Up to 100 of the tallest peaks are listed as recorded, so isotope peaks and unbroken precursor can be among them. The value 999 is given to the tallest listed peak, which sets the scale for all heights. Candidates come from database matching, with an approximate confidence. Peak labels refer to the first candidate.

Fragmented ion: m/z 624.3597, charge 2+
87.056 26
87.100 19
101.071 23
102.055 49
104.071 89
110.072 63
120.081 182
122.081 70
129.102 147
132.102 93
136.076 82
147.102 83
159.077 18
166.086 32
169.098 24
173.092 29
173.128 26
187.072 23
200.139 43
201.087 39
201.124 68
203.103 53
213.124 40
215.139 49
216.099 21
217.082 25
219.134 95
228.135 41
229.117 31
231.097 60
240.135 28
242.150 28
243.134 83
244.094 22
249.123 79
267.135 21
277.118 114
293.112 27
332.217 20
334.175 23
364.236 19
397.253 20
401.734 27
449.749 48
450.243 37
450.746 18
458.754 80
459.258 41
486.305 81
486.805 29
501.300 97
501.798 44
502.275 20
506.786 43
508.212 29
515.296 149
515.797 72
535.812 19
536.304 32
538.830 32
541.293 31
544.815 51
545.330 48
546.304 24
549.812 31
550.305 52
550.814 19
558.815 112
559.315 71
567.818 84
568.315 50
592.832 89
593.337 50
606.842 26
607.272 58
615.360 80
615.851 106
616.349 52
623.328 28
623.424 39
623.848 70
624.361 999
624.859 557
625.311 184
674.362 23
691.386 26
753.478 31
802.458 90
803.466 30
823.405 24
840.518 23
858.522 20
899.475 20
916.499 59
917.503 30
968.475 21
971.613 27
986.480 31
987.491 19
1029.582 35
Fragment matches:
m/z 87.06: imm. N
m/z 101.07: imm. Q
m/z 102.06: imm. E
m/z 120.08: imm. F
m/z 132.10: y1
m/z 200.14: NL-CO internal
m/z 201.12: y2-H2O
m/z 215.14: EI-CO internal
m/z 219.13: y2
m/z 228.14: NL internal
m/z 243.13: EI internal
m/z 249.12: a2
m/z 277.12: b2
m/z 332.22: y3
m/z 401.73: b6(2+)
m/z 449.75: b7-H2O(2+)
m/z 450.24: b7-NH3(2+)
m/z 450.75: b7-NH3(2+)+i
m/z 458.75: b7(2+)
m/z 459.26: b7(2+)+i
m/z 486.31: y8(2+)
m/z 486.81: y8(2+)+i
m/z 506.79: b8-NH3(2+)
m/z 515.30: b8(2+)
m/z 515.80: b8(2+)+i
m/z 546.30: b4
m/z 549.81: b9-H2O(2+)
m/z 550.31: b9-NH3(2+)
m/z 558.82: b9(2+)
m/z 559.32: b9(2+)+i
m/z 615.36: precursor-H2O(2+)
m/z 615.85: precursor-NH3(2+)
m/z 616.35: precursor-NH3(2+)+i
m/z 624.36: precursor(2+)
m/z 624.86: precursor(2+)+i
m/z 674.36: b5
m/z 802.46: b6
m/z 803.47: b6+i
m/z 858.52: y7
m/z 899.48: b7-NH3
m/z 916.50: b7
m/z 917.50: b7+i
m/z 1029.58: b8
Top hit: FEIRQKNLSL (confidence 99%)
Mods: none | Monoisotopic mass: 1246.7034 Da | Precursor error: +1.2 ppm | Matched intensity: 62% | Protein: Crooked neck-like protein 1 (CRNKL1, Q9BZJ0) | Protein positions: 582-591 | Organism: Homo sapiens | Neutral mass: 1246.705 Da | Order not fixed by the main ion series: F1-E2

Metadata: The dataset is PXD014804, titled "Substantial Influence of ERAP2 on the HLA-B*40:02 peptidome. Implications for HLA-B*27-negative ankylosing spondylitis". Sample organism: Homo sapiens. HLA class I peptides immunopurified from 1x10^9 cells with W6/32 antibody, eluted with 1% TFA, 5 kDa filtered; Reprosil C18-Aqua capillary column, 180 min 7-40% acetonitrile gradient, Q Exactive Plus data-dependent MS/MS. Digestion: none; peptides measured without protease treatment. The method of fragmentation was HCD.